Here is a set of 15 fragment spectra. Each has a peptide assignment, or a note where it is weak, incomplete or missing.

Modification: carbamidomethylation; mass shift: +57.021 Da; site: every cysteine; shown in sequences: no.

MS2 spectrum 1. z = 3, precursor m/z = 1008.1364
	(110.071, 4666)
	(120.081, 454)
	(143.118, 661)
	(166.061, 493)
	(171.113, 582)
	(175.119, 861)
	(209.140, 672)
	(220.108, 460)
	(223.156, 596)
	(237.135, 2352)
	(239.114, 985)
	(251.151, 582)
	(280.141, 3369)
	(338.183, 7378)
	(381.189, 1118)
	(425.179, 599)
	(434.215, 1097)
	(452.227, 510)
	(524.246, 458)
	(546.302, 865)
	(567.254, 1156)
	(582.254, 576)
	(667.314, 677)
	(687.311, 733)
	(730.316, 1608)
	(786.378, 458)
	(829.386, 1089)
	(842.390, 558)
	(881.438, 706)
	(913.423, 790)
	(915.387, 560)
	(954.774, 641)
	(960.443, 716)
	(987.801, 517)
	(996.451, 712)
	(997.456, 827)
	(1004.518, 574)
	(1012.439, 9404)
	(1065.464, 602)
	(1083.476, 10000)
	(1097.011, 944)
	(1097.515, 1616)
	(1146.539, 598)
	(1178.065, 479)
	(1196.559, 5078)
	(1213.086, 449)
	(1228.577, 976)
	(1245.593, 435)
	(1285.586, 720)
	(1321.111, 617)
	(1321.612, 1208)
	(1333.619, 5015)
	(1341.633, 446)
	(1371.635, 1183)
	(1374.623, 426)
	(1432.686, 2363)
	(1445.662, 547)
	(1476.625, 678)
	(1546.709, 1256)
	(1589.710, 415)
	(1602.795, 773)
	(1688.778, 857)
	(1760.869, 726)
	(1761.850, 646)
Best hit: (+42.01)-VHTADYVTTDDGTGIVHIAPFGEEDYR via the M+2 peak
Confidence: 99%
Residues the ladder does not order: D5-Y6, T8-D11, G12-T13, G14-I15, F21-E23, E24-D25
Fragment ions: 175.12 y1, 338.18 y2, 582.25 y4, 915.39 y7, 1012.44 y8, 1083.48 y9, 1196.56 y10, 1333.62 y11, 667.31 y11^2+, 1432.69 y12, 1602.80 y14, 1760.87 y16, 1097.01 y20^2+, 1146.54 y21^2+, 1285.59 y23^2+, 1321.11 y24^2+, 1371.64 y25^2+, 960.44 y26^3+, 1065.46 y9-H2O, 251.15 a2, 143.12 int(GI-CO), 171.11 int(GI), 209.14 int(VH-CO), 237.14 int(VH), 239.11 int(HT), 425.18 int(HTAD), 110.07 imm. H, 120.08 imm. F, 1097.52 y20^2+ 13C, 1321.61 y24^2+ 13C, 1761.85 y16 13C

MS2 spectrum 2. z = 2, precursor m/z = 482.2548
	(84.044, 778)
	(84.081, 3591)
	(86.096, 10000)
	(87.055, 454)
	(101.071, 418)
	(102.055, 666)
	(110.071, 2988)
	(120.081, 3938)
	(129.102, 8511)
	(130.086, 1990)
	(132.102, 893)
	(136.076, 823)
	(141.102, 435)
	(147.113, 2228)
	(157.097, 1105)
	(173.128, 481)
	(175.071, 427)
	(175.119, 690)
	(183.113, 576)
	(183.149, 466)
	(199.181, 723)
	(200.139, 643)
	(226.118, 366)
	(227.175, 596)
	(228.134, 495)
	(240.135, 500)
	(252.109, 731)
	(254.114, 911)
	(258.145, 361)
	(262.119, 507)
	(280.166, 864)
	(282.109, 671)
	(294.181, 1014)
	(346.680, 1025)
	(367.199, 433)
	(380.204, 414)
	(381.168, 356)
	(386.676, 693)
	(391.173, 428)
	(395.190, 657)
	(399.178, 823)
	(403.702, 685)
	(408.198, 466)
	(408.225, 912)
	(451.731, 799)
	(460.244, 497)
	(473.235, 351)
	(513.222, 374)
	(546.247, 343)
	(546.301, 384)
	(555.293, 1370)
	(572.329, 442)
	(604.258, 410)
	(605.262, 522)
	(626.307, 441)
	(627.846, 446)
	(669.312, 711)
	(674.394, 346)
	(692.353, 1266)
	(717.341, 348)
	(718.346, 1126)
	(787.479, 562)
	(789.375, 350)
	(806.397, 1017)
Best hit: (+42.01)-LNHFNFK via the M+2 peak
Confidence: 90%
Residues the ladder does not order: none
Fragment ions: 147.11 y1, 294.18 y2, 408.23 y3, 555.29 y4, 692.35 y5, 346.68 y5^2+, 806.40 y6, 403.70 y6^2+, 408.20 b6^2+, 129.10 y1-H2O, 130.09 y1-NH3, 789.38 y6-NH3, 395.19 y6-NH3^2+, 252.11 int(NH), 262.12 int(FN), 399.18 int(NHF), 513.22 int(NHFN), 546.25 int(HFNF), 84.08 imm. K-NH3, 86.10 imm. L/I, 87.06 imm. N, 110.07 imm. H, 120.08 imm. F

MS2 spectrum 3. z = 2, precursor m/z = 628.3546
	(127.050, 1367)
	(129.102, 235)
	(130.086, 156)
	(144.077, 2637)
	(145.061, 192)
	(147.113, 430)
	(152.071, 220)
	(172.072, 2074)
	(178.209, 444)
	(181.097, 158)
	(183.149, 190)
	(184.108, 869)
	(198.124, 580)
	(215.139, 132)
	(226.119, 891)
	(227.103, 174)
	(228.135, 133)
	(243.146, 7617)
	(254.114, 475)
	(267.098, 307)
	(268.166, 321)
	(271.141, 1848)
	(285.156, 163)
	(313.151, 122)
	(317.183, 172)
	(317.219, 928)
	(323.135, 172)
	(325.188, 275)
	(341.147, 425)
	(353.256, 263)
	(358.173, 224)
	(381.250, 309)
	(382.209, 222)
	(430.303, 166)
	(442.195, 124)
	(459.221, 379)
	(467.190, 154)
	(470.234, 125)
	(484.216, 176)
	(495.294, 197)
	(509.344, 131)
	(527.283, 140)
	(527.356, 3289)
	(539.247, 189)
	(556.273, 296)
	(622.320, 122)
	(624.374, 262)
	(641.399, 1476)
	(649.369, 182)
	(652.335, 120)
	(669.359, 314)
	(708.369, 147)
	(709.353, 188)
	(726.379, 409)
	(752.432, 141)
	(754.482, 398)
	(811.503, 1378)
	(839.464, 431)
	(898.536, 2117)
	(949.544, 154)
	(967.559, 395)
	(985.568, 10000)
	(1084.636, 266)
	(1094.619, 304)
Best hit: not identified

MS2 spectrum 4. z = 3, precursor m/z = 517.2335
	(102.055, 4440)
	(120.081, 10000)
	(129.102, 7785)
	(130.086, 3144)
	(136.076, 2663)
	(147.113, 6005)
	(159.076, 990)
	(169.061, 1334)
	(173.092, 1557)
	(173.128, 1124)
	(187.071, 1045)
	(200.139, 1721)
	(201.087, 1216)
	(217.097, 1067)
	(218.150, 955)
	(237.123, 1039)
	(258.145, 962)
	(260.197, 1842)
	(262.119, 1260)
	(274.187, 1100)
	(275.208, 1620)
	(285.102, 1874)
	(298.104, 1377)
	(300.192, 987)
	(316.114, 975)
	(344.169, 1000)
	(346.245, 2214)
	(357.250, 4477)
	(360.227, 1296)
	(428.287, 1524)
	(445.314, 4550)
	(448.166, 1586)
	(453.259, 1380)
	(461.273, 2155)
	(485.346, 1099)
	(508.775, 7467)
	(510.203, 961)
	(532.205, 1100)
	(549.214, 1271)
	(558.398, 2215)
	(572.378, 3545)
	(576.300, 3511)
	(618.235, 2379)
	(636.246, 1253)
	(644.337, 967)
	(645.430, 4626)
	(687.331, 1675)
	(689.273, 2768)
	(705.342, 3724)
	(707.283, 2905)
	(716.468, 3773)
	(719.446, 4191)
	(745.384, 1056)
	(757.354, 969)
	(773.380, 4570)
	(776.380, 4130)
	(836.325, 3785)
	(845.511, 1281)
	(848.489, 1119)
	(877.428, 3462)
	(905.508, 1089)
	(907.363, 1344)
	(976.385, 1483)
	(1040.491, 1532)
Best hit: FNM(+15.99)TYTAEDGKEK
Confidence: 99%
Residues the ladder does not order: F1-N2, M3-T4, G10-E12
Fragment ions: 147.11 y1, 461.27 y4, 576.30 y5, 705.34 y6, 776.38 y7, 877.43 y8, 1040.49 y9, 262.12 b2, 510.20 b4, 129.10 y1-H2O, 130.09 y1-NH3, 258.15 y2-H2O, 687.33 y6-H2O, 344.17 y6-H2O^2+, 298.10 int(AED-H2O), 316.11 int(AED), 102.06 imm. E, 120.08 imm. F, 136.08 imm. Y

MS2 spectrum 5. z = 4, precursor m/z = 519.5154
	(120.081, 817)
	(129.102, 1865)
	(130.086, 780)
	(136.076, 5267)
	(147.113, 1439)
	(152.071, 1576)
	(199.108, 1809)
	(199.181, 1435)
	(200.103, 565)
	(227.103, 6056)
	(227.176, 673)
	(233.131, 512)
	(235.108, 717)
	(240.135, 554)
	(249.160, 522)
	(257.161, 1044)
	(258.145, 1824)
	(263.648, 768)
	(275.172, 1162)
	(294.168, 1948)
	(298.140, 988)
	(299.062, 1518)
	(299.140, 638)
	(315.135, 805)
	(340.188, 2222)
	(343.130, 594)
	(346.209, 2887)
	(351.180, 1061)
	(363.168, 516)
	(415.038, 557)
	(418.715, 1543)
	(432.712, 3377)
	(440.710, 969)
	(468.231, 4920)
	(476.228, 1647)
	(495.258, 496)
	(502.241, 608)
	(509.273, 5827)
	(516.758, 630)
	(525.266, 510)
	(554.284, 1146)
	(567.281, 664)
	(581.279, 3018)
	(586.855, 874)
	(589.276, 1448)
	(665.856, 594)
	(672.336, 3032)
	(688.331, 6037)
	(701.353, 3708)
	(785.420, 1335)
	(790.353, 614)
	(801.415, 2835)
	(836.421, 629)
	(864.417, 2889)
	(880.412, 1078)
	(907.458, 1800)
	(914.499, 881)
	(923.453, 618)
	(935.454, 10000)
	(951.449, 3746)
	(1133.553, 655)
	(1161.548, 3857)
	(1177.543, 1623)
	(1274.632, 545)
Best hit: no reliable match

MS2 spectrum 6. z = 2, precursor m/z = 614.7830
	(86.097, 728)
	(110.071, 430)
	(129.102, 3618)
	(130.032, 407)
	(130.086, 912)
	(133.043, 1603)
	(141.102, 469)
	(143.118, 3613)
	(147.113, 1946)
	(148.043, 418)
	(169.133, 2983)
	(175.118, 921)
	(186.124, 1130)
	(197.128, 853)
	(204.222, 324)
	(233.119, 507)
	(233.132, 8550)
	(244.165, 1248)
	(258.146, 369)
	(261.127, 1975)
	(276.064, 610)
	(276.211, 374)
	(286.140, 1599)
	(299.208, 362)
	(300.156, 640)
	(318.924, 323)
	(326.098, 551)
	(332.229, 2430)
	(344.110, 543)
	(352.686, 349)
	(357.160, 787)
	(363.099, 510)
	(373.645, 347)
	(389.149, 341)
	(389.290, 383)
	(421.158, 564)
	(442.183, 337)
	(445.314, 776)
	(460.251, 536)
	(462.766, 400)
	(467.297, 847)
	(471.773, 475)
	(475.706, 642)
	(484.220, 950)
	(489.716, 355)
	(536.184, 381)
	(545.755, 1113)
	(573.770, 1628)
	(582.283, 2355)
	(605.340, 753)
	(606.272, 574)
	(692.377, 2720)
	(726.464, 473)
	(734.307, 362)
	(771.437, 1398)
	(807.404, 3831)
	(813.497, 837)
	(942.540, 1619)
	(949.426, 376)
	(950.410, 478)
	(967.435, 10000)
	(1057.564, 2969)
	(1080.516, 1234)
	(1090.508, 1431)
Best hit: M(+15.99)LCDSCLGKK via the M+1 peak
Confidence: 99%
Residues the ladder does not order: G8-K9
Fragment ions: 147.11 y1, 332.23 y3, 445.31 y4, 605.34 y5, 692.38 y6, 807.40 y7, 967.44 y8, 484.22 y8^2+, 1080.52 y9, 261.13 b2, 421.16 b3, 536.18 b4, 129.10 y1-H2O, 130.09 y1-NH3, 949.43 y8-H2O, 950.41 y8-NH3, 475.71 y8-NH3^2+, 197.13 b2-CH4SO, 357.16 b3-CH4SO, 233.13 a2, 582.28 p-CH4SO^2+, 186.12 int(GK), 276.06 int(CD), 299.21 int(LGK), 363.10 int(CDS), 389.15 int(LCD), 86.10 imm. L/I, 133.04 imm. C(cam)

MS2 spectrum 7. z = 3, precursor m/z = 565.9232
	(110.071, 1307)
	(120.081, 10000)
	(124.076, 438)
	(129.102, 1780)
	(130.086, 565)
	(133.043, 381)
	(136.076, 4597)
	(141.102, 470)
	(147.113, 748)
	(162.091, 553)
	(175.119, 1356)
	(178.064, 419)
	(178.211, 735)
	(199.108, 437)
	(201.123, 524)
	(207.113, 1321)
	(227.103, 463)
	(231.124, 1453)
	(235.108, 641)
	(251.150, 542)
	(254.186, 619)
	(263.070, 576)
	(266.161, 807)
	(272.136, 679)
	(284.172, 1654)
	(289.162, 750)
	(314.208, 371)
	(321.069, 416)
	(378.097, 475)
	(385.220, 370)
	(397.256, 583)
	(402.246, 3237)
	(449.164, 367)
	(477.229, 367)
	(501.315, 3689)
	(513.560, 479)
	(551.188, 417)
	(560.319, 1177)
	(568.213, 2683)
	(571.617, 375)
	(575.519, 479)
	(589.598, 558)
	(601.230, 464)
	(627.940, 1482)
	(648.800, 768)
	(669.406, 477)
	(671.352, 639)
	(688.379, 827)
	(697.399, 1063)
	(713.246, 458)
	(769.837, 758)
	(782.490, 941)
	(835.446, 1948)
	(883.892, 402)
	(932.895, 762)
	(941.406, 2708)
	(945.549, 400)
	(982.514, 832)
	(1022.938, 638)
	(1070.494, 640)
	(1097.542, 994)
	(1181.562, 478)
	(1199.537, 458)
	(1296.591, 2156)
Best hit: FSTDM(+15.99)DFFQYLHK via the M+1 peak
Confidence: 99%
Residues the ladder does not order: F1-S2, T3-M5
Fragment ions: 147.11 y1, 284.17 y2, 397.26 y3, 560.32 y4, 688.38 y5, 835.45 y6, 982.51 y7, 1097.54 y8, 235.11 b2, 713.25 b6, 129.10 y1-H2O, 130.09 y1-NH3, 266.16 y2-H2O, 671.35 y5-NH3, 207.11 a2, 251.15 int(LH), 263.07 int(DM(+15.99)), 378.10 int(DM(+15.99)D), 110.07 imm. H, 120.08 imm. F, 136.08 imm. Y

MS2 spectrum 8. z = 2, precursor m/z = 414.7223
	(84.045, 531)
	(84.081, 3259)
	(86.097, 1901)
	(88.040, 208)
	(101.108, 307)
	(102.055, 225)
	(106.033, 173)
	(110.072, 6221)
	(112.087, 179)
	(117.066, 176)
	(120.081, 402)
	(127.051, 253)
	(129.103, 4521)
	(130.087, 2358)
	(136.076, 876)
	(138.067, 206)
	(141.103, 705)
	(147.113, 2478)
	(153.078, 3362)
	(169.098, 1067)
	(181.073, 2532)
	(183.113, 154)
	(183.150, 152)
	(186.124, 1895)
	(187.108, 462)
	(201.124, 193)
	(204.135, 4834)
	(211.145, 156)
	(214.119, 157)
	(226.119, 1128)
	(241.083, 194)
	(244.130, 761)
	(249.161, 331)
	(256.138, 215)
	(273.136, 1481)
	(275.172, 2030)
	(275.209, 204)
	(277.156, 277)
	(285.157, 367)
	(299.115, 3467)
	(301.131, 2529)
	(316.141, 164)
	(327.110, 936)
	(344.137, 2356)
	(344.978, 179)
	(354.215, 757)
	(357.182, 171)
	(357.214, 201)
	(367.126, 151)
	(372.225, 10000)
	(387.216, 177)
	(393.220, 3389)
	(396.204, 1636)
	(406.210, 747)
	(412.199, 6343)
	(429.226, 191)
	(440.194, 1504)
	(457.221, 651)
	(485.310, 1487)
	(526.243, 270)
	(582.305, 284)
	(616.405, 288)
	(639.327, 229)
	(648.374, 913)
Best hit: (+42.01)-HYIPAGK via the M+1 peak
Confidence: 90%
Residues the ladder does not order: none
Fragment ions: 147.11 y1, 204.14 y2, 275.17 y3, 372.23 y4, 485.31 y5, 648.37 y6, 129.10 y1-H2O, 130.09 y1-NH3, 186.12 y2-H2O, 187.11 y2-NH3, 354.22 y4-H2O, 226.12 int(PAG), 84.08 imm. K-NH3, 86.10 imm. L/I, 101.11 imm. K, 110.07 imm. H, 136.08 imm. Y

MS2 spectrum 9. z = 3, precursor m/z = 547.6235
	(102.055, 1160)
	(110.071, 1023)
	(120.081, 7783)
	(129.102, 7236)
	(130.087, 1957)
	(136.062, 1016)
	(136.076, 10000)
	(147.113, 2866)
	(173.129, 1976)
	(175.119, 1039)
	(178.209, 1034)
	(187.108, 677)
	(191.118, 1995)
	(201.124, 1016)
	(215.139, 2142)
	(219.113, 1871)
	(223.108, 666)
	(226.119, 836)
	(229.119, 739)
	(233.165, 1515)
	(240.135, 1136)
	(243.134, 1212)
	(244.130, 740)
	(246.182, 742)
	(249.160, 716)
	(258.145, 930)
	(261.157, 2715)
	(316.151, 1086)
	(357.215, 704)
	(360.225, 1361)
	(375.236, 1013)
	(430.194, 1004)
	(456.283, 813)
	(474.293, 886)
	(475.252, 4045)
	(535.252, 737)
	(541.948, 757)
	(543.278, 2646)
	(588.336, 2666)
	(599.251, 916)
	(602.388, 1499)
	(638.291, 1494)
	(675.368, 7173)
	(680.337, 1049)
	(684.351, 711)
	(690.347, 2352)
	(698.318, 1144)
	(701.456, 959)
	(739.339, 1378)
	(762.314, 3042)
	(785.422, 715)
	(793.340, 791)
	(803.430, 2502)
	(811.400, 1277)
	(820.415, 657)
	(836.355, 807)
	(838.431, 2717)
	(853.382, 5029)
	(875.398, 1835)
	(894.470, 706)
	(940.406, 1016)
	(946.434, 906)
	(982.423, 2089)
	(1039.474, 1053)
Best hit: FLKEN(+0.98)GLYSIDVNK
Confidence: 99%
Residues the ladder does not order: F1-L2, K3-G6, V12-N13
Fragment ions: 147.11 y1, 360.23 y3, 475.25 y4, 588.34 y5, 675.37 y6, 838.43 y7, 261.16 b2, 690.35 b6, 803.43 b7, 129.10 y1-H2O, 130.09 y1-NH3, 244.13 y2-NH3, 820.42 y7-H2O, 785.42 b7-H2O, 233.17 a2, 541.95 p-NH3^3+, 173.13 int(SI-CO), 201.12 int(SI), 229.12 int(ID), 240.14 int(KE-H2O), 258.15 int(KE), 316.15 int(SID), 430.19 int(KEN(+0.98)G), 102.06 imm. E, 120.08 imm. F, 136.08 imm. Y

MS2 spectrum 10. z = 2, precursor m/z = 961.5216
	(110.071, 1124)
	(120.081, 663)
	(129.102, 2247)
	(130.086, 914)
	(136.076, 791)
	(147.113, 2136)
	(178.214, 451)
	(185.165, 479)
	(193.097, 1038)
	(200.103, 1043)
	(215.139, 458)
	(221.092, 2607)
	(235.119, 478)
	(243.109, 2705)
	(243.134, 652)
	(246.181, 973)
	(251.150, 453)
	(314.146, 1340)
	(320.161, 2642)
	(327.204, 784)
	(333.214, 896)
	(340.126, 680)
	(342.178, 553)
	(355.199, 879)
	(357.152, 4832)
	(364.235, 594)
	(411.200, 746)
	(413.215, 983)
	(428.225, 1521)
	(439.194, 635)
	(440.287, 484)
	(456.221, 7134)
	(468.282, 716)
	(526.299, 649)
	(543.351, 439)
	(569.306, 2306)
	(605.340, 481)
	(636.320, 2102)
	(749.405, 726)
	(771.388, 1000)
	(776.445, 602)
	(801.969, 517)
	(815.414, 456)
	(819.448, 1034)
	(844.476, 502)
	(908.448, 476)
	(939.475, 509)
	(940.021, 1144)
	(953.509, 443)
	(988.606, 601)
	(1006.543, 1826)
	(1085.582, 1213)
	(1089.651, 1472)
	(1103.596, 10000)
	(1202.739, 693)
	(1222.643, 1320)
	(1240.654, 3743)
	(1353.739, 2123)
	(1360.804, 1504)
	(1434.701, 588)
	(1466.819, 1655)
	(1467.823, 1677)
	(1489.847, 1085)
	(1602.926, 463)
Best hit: (+42.01)-AQN(+0.98)VIIHPGSLISTDSVK
Confidence: 45%
Competing matches: (+42.01)-AQ(+0.98)NVIIHPGSLISTDSVK - 40%
Fragment ions under the best match: 147.11 y1, 246.18 y2, 333.21 y3, 636.32 y6, 749.41 y7, 1006.54 y10, 1103.60 y11, 1240.65 y12, 1353.74 y13, 1466.82 y14, 129.10 y1-H2O, 130.09 y1-NH3, 844.48 y8-H2O, 1085.58 y11-H2O, 1222.64 y12-H2O, 235.12 int(HP), 251.15 int(IH), 355.20 int(PGSL), 364.24 int(IIH), 468.28 int(PGSLI), 110.07 imm. H, 1467.82 y14 13C

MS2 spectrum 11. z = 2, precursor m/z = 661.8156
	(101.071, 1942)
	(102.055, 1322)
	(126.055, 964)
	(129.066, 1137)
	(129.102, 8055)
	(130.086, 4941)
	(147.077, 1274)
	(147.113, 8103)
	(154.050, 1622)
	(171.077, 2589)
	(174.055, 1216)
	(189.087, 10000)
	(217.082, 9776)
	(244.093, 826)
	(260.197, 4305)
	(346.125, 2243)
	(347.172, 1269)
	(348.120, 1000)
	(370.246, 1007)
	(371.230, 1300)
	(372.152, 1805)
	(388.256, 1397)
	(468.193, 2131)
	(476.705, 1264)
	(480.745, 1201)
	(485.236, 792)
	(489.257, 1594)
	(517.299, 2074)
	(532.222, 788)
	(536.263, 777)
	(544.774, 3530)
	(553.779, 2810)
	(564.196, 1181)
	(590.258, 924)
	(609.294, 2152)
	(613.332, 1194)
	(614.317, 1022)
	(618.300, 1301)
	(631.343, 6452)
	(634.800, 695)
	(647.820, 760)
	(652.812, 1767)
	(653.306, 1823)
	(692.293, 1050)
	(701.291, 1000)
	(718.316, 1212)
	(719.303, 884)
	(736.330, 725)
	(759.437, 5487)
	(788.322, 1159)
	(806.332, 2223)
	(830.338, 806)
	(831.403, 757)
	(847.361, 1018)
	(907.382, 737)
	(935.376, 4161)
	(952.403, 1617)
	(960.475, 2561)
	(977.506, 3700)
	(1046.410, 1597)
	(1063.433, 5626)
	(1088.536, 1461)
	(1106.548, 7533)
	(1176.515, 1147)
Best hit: no reliable match

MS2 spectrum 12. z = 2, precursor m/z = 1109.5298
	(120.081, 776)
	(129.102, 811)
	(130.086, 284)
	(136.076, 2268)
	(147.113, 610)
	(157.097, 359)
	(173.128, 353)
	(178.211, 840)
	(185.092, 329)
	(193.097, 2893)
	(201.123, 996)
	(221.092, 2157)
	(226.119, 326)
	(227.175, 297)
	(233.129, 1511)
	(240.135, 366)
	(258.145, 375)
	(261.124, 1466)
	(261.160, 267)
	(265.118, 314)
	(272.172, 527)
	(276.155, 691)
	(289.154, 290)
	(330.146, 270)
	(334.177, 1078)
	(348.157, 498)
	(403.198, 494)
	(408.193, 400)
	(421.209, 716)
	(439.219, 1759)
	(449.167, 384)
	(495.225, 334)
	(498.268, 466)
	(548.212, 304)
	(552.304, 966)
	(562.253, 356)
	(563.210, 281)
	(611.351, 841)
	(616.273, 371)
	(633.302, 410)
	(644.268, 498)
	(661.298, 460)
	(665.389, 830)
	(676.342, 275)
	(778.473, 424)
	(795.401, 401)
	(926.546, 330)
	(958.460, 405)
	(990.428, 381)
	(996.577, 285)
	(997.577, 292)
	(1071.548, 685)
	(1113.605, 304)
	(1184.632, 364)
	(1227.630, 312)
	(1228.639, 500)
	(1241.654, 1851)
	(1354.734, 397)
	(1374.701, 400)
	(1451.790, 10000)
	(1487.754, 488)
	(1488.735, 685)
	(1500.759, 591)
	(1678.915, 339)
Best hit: unassigned

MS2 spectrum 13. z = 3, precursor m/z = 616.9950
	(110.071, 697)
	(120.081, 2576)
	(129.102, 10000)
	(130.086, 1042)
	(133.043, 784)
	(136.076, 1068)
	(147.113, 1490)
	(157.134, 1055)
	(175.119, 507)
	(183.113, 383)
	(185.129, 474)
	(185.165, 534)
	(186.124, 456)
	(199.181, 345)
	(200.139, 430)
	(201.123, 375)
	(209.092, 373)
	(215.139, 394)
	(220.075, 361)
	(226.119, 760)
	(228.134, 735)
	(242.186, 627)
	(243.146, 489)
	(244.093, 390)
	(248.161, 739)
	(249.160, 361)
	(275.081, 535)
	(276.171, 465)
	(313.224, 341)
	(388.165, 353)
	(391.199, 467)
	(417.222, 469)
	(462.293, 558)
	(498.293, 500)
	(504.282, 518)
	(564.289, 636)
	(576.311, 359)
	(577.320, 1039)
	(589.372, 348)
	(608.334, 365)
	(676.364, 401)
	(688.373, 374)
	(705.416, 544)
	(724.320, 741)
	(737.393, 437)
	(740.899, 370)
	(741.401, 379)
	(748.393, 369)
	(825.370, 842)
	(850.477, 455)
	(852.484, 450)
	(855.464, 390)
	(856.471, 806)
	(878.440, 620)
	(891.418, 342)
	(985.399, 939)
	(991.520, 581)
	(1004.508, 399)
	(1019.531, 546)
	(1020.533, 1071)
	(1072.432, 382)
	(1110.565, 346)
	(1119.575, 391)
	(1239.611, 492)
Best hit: no confident match

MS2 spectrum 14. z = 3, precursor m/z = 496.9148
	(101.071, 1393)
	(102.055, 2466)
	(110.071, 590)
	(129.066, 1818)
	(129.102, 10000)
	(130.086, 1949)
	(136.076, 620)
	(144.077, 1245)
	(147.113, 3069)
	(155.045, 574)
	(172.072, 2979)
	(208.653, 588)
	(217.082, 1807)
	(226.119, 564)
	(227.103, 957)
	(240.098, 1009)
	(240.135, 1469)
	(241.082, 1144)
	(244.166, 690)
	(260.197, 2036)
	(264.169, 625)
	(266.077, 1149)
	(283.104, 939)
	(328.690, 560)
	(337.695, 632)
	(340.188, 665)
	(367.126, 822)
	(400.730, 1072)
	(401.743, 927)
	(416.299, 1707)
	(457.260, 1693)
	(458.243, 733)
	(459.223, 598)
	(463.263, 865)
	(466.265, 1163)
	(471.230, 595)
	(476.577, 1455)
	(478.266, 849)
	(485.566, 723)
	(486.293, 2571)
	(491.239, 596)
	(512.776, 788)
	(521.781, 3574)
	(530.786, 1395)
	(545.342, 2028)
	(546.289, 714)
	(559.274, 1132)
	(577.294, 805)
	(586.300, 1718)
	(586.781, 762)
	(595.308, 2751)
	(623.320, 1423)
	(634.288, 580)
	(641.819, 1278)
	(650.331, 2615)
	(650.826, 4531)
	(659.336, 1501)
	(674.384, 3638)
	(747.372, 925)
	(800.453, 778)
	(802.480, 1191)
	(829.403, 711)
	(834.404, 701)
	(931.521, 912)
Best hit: (+42.01)-QQEEEKEELRK via the M+1 peak
Confidence: 80%
Competing matches: (+42.01)-Q(+0.98)QEEEKEELRK - 20%
Fragment ions under the best match: 147.11 y1, 416.30 y3, 208.65 y3^2+, 545.34 y4, 674.38 y5, 337.70 y5^2+, 802.48 y6, 401.74 y6^2+, 931.52 y7, 466.27 y7^2+, 530.79 y8^2+, 595.31 y9^2+, 659.34 y10^2+, 129.10 y1-H2O, 130.09 y1-NH3, 264.17 y4-H2O^2+, 328.69 y5-H2O^2+, 457.26 y7-H2O^2+, 521.78 y8-H2O^2+, 586.30 y9-H2O^2+, 650.33 y10-H2O^2+, 650.83 y10-NH3^2+, 101.07 imm. Q, 102.06 imm. E

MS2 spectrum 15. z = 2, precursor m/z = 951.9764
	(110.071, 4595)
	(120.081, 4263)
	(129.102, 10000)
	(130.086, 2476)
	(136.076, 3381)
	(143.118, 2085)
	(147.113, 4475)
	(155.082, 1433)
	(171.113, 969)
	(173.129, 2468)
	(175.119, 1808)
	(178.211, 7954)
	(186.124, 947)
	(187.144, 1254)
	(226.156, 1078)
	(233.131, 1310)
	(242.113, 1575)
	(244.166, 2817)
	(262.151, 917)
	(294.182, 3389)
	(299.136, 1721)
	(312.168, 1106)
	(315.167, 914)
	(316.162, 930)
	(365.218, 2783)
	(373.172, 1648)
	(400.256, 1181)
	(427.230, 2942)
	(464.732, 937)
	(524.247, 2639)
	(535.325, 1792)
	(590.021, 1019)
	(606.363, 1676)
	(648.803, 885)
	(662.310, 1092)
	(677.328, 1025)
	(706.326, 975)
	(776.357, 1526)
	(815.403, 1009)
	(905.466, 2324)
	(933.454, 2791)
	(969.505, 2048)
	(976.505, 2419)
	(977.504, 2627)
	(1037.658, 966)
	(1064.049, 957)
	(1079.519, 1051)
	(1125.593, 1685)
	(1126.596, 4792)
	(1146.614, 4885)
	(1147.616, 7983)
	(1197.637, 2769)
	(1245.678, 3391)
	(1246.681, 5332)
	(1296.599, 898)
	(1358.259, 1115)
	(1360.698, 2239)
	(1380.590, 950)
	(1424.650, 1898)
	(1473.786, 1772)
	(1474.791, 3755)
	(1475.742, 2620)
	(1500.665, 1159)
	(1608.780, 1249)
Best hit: not identified

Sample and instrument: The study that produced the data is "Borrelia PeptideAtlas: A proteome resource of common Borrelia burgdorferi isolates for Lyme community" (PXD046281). The sample was sourced from Borreliella burgdorferi. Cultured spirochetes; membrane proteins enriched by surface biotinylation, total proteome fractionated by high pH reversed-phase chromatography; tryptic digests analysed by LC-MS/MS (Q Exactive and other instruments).